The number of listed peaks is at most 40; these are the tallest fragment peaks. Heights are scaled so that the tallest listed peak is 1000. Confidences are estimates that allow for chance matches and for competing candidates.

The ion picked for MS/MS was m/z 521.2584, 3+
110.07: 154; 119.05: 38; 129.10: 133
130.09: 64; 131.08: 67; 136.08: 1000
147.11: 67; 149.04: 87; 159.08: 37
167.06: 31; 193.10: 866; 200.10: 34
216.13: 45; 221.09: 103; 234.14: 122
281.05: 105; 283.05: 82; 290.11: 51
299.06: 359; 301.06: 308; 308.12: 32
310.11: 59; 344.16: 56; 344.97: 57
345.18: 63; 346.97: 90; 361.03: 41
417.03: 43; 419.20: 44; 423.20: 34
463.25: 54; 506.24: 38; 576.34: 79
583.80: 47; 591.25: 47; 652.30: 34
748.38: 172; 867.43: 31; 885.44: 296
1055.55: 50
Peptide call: GYSAQGIHGDLTQSK (0.99)
Mods: none
Formula: C66H104N20O24
Calculated monoisotopic mass: 1560.7532 Da
Bond coverage: 9 of 14
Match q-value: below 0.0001
Species: Priestia megaterium
Precursor neutral mass: 1560.753 Da
Peak annotations:
110.07 immonium H
129.10 y1-H2O
130.09 y1-NH3
131.08 SA-CO internal
136.08 immonium Y
147.11 y1
159.08 SA internal
193.10 a2
200.10 AQ internal
216.13 y2-H2O
221.09 b2
234.14 y2
290.11 b3-H2O
308.12 b3
310.11 HGD internal
344.16 SAQG internal
345.18 y3-NH3
423.20 IHGD internal
463.25 y4
576.34 y5
583.80 y11-NH3^2
748.38 y7
867.43 y8-H2O
885.44 y8
1055.55 y10

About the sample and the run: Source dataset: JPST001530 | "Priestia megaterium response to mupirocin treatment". The biological material was derived from Priestia megaterium NBRC 15308 = ATCC 14581. Sample details: strain: NBRC 15308 (ATCC 14581). Proteins were subjected to digestion with trypsin. The measurements were made on Q Exactive.